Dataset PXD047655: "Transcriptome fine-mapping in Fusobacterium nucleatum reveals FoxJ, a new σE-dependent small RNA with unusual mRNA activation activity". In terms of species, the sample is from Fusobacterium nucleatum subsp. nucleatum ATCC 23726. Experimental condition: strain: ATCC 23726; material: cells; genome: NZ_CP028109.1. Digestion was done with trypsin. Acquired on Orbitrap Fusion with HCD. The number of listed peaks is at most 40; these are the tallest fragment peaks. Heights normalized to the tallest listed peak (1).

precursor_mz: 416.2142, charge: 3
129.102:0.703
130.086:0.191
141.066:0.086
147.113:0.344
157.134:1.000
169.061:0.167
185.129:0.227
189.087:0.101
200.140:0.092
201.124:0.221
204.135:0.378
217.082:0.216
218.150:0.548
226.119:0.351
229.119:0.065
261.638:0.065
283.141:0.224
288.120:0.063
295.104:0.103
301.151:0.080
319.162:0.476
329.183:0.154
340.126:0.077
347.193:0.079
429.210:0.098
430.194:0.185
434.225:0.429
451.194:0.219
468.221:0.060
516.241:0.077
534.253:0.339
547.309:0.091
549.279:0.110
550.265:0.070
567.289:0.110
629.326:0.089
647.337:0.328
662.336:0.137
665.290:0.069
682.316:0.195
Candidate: EGGNKVDISEAK
How sure: almost certain
Other candidates: none found
PTMs: none; Chemical formula: C51H87N15O21; Monoisotopic mass: 1245.6201 Da; Error: +0.5 ppm; Matched intensity: 42%; Measured neutral mass: 1245.621 Da
Assignments:
129.102:0.703 [y1-H2O]
130.086:0.191 [y1-NH3]
141.066:0.086 [?]
147.113:0.344 [y1]
157.134:1.000 [?]
169.061:0.167 [b2-H2O]
185.129:0.227 [?]
189.087:0.101 [?]
200.140:0.092 [y2-H2O]
201.124:0.221 [y2-NH3]
204.135:0.378 [?]
217.082:0.216 [?]
218.150:0.548 [y2]
226.119:0.351 [?]
229.119:0.065 [?]
261.638:0.065 [?]
283.141:0.224 [?]
288.120:0.063 [SEA internal]
295.104:0.103 [?]
301.151:0.080 [?]
319.162:0.476 [?]
329.183:0.154 [y3-H2O]
340.126:0.077 [b4-H2O]
347.193:0.079 [y3]
429.210:0.098 [?]
430.194:0.185 [?]
434.225:0.429 [y4]
451.194:0.219 [?]
468.221:0.060 [b5-H2O]
516.241:0.077 [?]
534.253:0.339 [?]
547.309:0.091 [y5]
549.279:0.110 [?]
550.265:0.070 [?]
567.289:0.110 [b6-H2O]
629.326:0.089 [?]
647.337:0.328 [?]
662.336:0.137 [y6]
665.290:0.069 [?]
682.316:0.195 [b7-H2O]